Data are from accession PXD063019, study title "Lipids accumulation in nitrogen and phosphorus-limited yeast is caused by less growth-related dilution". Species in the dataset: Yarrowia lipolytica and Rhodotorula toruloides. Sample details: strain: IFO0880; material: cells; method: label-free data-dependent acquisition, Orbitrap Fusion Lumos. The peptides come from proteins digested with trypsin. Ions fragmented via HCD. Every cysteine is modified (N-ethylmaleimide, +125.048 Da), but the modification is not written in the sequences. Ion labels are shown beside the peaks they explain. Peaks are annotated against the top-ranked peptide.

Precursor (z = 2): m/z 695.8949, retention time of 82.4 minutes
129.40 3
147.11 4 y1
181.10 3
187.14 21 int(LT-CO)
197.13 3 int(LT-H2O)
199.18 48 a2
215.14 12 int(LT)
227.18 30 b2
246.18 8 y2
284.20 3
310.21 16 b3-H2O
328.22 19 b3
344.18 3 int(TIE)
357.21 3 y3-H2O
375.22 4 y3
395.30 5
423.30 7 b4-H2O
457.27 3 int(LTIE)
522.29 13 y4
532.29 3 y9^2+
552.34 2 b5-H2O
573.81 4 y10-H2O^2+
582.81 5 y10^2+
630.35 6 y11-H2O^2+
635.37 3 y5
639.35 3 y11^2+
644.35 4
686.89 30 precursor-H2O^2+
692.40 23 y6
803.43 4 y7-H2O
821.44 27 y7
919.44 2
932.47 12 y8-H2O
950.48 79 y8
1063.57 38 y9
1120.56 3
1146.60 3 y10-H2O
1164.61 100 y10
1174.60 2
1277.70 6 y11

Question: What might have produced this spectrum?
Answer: LLTIEEGIFEVK
Chance of being right: 0.99
Alternative assignments: nothing close